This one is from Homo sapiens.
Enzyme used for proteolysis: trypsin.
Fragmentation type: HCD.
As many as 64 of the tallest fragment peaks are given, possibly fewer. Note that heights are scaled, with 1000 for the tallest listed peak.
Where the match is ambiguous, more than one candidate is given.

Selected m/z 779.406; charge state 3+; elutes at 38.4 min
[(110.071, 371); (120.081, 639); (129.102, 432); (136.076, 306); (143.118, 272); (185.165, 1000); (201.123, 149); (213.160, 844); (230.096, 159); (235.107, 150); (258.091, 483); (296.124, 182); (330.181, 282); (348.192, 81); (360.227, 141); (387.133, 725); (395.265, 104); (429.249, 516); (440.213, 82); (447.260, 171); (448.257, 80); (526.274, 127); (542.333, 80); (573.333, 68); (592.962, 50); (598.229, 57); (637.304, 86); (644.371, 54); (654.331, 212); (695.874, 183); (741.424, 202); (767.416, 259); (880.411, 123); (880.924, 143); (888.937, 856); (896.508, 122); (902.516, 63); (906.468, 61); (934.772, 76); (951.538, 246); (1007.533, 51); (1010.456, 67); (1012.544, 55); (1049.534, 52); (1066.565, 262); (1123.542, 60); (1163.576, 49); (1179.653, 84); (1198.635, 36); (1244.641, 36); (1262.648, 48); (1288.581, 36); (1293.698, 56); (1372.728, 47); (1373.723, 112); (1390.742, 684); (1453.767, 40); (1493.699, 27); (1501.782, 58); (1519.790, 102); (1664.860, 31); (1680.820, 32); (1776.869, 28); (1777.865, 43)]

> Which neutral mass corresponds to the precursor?
Applying (m/z − 1.00728) × 3 yields 2335.196 Da.

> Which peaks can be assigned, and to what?
526.274: y4+, 654.331: y5+ +Q, 767.416: y6+ +I, 951.538: y8+ +AL, 1066.565: y9+ +D, 1179.653: y10+ +L, 1293.698: y11+ +N, 1390.742: y12+ +P, 695.874: y12++, 1519.790: y13+ +E, 1776.869: y15+ +PC[Carbamidomethyl], 888.937: y15++, 213.160: b2+ +VI, 360.227: b3+ +F, 447.260: b4+ +S, 129.102: y1-H2O+, 637.304: y5-NH3+, 1049.534: y9-NH3+, 1372.728: y12-H2O+, 1373.723: y12-NH3+, 1501.782: y13-H2O+, 429.249: b4-H2O+, 542.333: b5-H2O+, 1664.860: b15-H2O+, 185.165: a2+, 201.123: SI internal, 230.096: PC[Carbamidomethyl]-CO internal, 235.107: FS internal, 258.091: PC[Carbamidomethyl] internal, 330.181: IFS-H2O internal, 348.192: IFS internal, 387.133: PC[Carbamidomethyl]E internal, 440.213: PNLD internal, 598.229: PC[Carbamidomethyl]EPN internal, 110.071: imm(H), 120.081: imm(F), 1777.865: y15+ isotope

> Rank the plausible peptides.
VIFSIPC[Carbamidomethyl]EPNLDALIQNQHK (99%)